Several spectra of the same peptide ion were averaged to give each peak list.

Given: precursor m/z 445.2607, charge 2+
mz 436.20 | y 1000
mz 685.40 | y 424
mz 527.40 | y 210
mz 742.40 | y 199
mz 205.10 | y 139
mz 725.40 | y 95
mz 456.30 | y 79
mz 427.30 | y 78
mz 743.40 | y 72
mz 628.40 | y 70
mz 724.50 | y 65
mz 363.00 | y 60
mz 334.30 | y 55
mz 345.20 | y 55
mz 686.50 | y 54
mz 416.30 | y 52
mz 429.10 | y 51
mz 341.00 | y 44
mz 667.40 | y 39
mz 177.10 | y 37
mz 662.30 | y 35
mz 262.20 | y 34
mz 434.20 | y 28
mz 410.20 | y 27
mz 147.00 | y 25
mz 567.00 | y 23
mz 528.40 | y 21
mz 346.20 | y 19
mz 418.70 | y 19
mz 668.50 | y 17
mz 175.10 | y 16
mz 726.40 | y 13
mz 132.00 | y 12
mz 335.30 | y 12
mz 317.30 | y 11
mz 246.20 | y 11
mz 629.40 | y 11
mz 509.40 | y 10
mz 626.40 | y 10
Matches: {"FGGTAPLVK": "99%"}
Chemical formula: C42H68N10O11; Cleavages seen: 7 of 8; Taxon: Schizosaccharomyces pombe; Residues whose order the peaks leave open: P6-L7
Peak identities: 436.20 = p-H2O²⁺ | 685.40 = y7 | 527.40 = y5 | 742.40 = y8 | 205.10 = b2 | 725.40 = b8-H2O or y8-NH3 | 456.30 = y4 | 743.40 = b8 | 628.40 = y6 | 724.50 = y8-H2O | 345.20 = b4-H2O | 686.50 = y7 isotope | 416.30 = b5-H2O | 667.40 = y7-H2O | 177.10 = a2 | 262.20 = b3 | 434.20 = b5 | 147.00 = y1 | 528.40 = y5 isotope | 668.50 = y7-H2O isotope | 246.20 = y2 | 629.40 = y6 isotope

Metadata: Derived from Schizosaccharomyces pombe. Spectra were acquired by CID fragmentation. MS2 resolution: low (0.5 m/z tolerance).